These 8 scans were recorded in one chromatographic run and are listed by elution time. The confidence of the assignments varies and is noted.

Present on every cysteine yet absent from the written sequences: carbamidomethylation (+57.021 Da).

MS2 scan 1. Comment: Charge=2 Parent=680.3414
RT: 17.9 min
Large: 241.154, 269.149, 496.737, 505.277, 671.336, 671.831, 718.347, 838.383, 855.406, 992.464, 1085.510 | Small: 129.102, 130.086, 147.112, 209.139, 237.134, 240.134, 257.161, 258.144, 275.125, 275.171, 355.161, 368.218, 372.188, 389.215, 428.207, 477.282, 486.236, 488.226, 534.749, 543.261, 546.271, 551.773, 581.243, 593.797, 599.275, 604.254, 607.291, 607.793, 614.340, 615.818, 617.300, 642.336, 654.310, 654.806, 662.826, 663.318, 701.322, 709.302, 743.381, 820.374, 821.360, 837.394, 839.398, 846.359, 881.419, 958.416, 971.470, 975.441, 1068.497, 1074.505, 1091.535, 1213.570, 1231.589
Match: [+26.0157]-ELVHHTNNNQK (90%)
Explained intensity: 85%
Precursor neutral mass: 1358.668 Da
Fragment annotation: y1-18 129.102, y1-17 130.086, y1 147.112, int(VH-28) 209.139, int(VH) 237.134, a2 241.154, y2-18 257.161, y2-17 258.144, b2 269.149, int(HH) 275.125, y2 275.171, b3 368.218, y3-17 372.188, y3 389.215, y7^2 428.207, a4 477.282, b8^2 486.236, y8-17^2 488.226, y8^2 496.737, b4 505.277, b9-17^2 534.749, b9^2 543.261, y9^2 546.271, b10^2 607.291, b10^2 M+1 607.793, a5 614.340, y5 617.300, b5 642.336, prec-18^2 671.336, prec-17^2 671.831, y6-17 701.322, y6 718.347, b6 743.381, y7-18 837.394, y7-17 838.383, y7 855.406, b8 971.470, y8-17 975.441, y8 992.464, y9-17 1074.505, b9 1085.510, y9 1091.535, b10 1213.570

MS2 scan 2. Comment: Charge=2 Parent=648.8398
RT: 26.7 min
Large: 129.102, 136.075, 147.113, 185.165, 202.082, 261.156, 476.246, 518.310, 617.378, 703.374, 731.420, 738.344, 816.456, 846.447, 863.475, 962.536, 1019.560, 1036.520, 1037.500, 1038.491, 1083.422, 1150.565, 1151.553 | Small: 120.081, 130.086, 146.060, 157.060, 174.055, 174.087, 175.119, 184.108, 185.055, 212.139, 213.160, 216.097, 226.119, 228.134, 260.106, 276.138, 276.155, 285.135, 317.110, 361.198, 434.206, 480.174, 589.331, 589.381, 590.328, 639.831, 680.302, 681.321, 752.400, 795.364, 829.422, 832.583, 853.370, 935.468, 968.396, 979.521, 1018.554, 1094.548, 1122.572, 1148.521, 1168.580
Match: RTFLVNDW[+3.9949]NK (90%)
Explained intensity: 33%
Precursor neutral mass: 1295.665 Da
Fragment annotation: imm(F) 120.081, y1-18 129.102, y1-17 130.086, y1 147.113, y2 261.156, y3-17 434.206, b4 518.310, a5 589.381, b5 617.378, prec-18^2 639.831, y5 680.302, b6 731.420, b7-17 829.422, b7 846.447, b8 1036.520, a9 1122.572, b9 1150.565

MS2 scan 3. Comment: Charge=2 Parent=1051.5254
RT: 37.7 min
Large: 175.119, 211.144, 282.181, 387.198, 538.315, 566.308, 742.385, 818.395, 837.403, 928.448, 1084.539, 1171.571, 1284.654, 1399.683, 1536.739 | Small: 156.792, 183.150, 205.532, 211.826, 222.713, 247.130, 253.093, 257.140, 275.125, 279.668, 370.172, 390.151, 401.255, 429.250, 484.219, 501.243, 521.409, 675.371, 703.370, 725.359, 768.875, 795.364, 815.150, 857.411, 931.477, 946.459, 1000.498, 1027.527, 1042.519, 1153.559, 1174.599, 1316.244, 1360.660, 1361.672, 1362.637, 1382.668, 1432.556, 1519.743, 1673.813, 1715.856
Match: [+26.0157]-IAAFHHDLSGVADQLNPDR (90%)
Explained intensity: 92%
Precursor neutral mass: 2101.036 Da
Fragment annotation: y1 175.119, a2 183.150, b2 211.144, int(HH-28) 247.130, int(HD) 253.093, int(HH) 275.125, b3 282.181, y3-17 370.172, y3 387.198, int(HHD) 390.151, a4 401.255, b4 429.250, y4-17 484.219, y4 501.243, a5 538.315, b5 566.308, a6 675.371, b6 703.370, y6-17 725.359, y6 742.385, y14^2 768.875, b7 818.395, y15^2 837.403, y7 857.411, y8 928.448, b8 931.477, y17^2 946.459, b9-18 1000.498, prec-18^2 1042.519, y10 1084.539, y11-18 1153.559, y11 1171.571, b11 1174.599, y12 1284.654, b13 1360.660, b13 M+1 1361.672, y13-17 1382.668, y13 1399.683, y14 1536.739, y15 1673.813, b16 1715.856

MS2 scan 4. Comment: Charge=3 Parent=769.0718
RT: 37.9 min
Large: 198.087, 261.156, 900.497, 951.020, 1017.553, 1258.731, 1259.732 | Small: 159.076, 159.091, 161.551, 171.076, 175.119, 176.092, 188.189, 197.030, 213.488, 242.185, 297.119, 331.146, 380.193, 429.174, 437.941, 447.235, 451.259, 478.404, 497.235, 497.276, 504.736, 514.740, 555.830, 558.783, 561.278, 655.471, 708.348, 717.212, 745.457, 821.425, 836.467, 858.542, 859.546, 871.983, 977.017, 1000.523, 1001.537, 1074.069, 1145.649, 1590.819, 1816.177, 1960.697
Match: ASGSTTGANGEILKPVIFNWNK as its M+1 isotope (99%)
Explained intensity: 63%
Precursor neutral mass: 2304.194 Da (M+1 peak)
Fragment annotation: b2 159.076, imm(W) 159.091, b3-18 198.087, int(LK) 242.185, y2 261.156, y3 447.235, y4 561.278, y5 708.348, y6 821.425, y14^2 836.467, y15^2 871.983, y16^2 900.497, y17^2 951.020, y8-17 1000.523, y18^2 1001.537, y8 1017.553, y9 1145.649, y10 1258.731, y10 M+1 1259.732

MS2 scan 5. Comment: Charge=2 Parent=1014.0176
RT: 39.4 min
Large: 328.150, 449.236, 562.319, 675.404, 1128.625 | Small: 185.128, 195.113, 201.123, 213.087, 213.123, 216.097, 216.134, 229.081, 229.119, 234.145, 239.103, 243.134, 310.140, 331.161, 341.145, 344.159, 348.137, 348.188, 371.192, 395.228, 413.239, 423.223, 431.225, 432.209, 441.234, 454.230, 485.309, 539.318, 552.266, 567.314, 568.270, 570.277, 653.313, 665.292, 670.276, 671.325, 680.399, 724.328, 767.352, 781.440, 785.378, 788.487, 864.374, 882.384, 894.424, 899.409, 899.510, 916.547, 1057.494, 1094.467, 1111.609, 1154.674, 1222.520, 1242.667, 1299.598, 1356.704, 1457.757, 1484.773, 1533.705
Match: [+26.0157]-VSDLETNNPDQILITNSK (75%); other (25%)
Precursor neutral mass: 2026.021 Da
Fragment annotation: a2 185.128, b2-18 195.113, int(DL-28) 201.123, int(PD) 213.087, b2 213.123, int(TN) 216.097, y2-18 216.134, int(DL) 229.119, y2 234.145, int(LE) 243.134, b3-18 310.140, b3 328.150, y3-17 331.161, int(PDQ) 341.145, y3 348.188, a4 413.239, b4-18 423.223, y4-18 431.225, y4-17 432.209, b4 441.234, y4 449.236, int(PDQI) 454.230, b5-18 552.266, y5 562.319, int(PDQIL) 567.314, b5 570.277, b6-18 653.313, b6 671.325, y6 675.404, int(PDQILI) 680.399, b7-18 767.352, y7 788.487, b8-17 882.384, b8 899.409, y8 916.547, b10-17 1094.467, y10-17 1111.609, y10 1128.625, b11-17 1222.520, y11 1242.667, y12 1356.704, y13 1457.757

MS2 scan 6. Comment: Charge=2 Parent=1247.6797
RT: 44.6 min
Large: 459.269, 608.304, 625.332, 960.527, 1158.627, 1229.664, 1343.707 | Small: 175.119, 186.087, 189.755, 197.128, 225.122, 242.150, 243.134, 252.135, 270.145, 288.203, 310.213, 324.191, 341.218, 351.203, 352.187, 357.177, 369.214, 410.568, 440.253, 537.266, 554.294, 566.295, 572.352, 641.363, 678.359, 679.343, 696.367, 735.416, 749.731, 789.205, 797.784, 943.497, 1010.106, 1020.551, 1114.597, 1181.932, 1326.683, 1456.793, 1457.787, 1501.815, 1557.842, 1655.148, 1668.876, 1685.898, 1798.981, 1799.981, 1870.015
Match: [+42.0106]-QVVANAALQTLNAPTPQYIGNIR (70%); other (30%)
Precursor neutral mass: 2493.345 Da
Fragment annotation: y1 175.119, int(AN) 186.087, a2 242.150, b2-18 252.135, b2 270.145, y2 288.203, a3 341.218, b3-18 351.203, b3-17 352.187, b3 369.214, b4 440.253, y4 459.269, b5-17 537.266, b5 554.294, y5 572.352, b6-17 608.304, b6 625.332, b7-18 678.359, b7-17 679.343, b7 696.367, y6 735.416, y8-17 943.497, y8 960.527, b10-18 1020.551, y10 1158.627, y11 1229.664, y12-17 1326.683, y12 1343.707, y13 1456.793, y13 M+1 1457.787, y14 1557.842, y15-17 1668.876, y15 1685.898, y16 1798.981, y16 M+1 1799.981, y17 1870.015

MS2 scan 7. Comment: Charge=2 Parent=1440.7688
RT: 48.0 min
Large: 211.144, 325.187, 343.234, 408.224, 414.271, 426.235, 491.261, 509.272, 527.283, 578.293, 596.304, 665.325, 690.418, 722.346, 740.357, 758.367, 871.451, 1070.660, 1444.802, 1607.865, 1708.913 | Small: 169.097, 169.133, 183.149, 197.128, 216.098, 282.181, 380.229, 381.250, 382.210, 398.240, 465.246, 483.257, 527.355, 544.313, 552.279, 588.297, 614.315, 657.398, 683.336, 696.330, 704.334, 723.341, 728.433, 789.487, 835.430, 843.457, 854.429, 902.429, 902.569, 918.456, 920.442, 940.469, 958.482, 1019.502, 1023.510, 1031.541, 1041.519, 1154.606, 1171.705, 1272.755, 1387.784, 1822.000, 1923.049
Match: [+26.0157]-LANTTSSGISTITYGDTTPALVYIAPVK (90%)
Explained intensity: 80%
Precursor neutral mass: 2879.523 Da
Fragment annotation: int(PA) 169.097, int(PV-28) 169.133, a2 183.149, int(PV) 197.128, b2 211.144, int(NT) 216.098, int(PAL) 282.181, b3 325.187, y3 343.234, int(PALV) 381.250, a4 398.240, b4-18 408.224, y4 414.271, b4 426.235, b5-18 509.272, b5 527.283, y5 527.355, int(PALVY) 544.313, b6-18 596.304, b6 614.315, int(PALVYI) 657.398, b7-18 683.336, y6 690.418, b8-18 740.357, b8 758.367, y7 789.487, a9 843.457, b9-17 854.429, b9 871.451, y8 902.569, b10-18 940.469, b10 958.482, b11-18 1041.519, y10 1070.660, b12-18 1154.606, y11 1171.705, y12 1272.755, y13 1387.784, y14 1444.802, y15 1607.865, y16 1708.913, y17 1822.000, y18 1923.049

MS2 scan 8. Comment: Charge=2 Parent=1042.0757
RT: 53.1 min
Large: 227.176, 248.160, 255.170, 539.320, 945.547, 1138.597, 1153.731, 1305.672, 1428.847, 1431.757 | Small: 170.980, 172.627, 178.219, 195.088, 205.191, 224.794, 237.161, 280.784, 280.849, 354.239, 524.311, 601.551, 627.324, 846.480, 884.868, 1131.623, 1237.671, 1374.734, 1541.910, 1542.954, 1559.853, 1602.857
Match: [+42.0106]-VLVQGIGHVGETLVDYLTK (85%); other (15%)
Explained intensity: 65%
Precursor neutral mass: 2082.137 Da
Fragment annotation: int(GH) 195.088, a2 227.176, b2-18 237.161, y2 248.160, b2 255.170, b3 354.239, y4 524.311, b5 539.320, b8 846.480, b9 945.547, b11 1131.623, y10 1138.597, y11 1237.671, y12 1374.734, y13 1431.757, b15 1559.853

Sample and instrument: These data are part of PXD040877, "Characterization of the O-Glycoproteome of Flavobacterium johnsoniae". Sample origin: Flavobacterium johnsoniae UW101. The study characterises the O-glycoproteome of the gliding Bacteroidota bacterium Flavobacterium johnsoniae, identifying glycosylation sites and the major glycan structure. Cells were fractionated into membrane (cell envelope), soluble and culture fluid fractions. Each fraction was separated by SDS-PAGE into 12 bands and analysed. Recorded for this sample: strain: UW101; extract: SDS-PAGE gel bands, trypsin digest. Enzyme used for proteolysis: trypsin. Spectra were acquired on Orbitrap Fusion Lumos.